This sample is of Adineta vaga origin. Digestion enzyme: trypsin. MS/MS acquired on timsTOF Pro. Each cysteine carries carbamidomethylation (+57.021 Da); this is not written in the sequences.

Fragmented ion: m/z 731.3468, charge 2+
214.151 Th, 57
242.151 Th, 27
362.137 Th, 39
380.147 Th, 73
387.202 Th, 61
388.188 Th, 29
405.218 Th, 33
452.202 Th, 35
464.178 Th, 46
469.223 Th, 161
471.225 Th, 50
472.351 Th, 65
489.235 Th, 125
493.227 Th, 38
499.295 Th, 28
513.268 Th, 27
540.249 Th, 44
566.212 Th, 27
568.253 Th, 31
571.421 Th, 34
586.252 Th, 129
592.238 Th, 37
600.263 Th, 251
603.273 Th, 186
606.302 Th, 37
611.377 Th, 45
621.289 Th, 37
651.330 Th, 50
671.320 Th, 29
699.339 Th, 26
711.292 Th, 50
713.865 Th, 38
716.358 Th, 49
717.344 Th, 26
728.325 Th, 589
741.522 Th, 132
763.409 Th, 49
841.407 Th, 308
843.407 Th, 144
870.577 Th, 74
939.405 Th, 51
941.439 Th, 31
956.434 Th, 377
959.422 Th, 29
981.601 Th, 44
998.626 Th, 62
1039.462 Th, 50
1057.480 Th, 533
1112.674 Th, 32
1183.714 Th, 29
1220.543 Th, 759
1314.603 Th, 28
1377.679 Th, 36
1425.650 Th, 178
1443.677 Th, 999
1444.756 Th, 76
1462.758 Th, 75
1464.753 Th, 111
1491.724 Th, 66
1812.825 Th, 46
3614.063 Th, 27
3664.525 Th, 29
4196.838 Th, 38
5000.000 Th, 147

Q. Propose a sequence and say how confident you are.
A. {"QIYTDLQMYMR": "99%"}

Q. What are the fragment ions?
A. 242.151 b2 | 362.137 int. YTD-H2O | 380.147 int. YTD | 387.202 b3-H2O | 388.188 b3-NH3 | 405.218 b3 | 452.202 y3-NH3 | 469.223 y3 | 489.235 b4-NH3 | 493.227 int. IYTD | 600.263 y4 | 603.273 b5-H2O | 621.289 b5 | 711.292 y5-NH3 | 716.358 b6-H2O | 717.344 b6-NH3 | 728.325 y5 | 841.407 y6 | 939.405 y7-NH3 | 956.434 y7 | 1039.462 y8-H2O | 1057.480 y8 | 1220.543 y9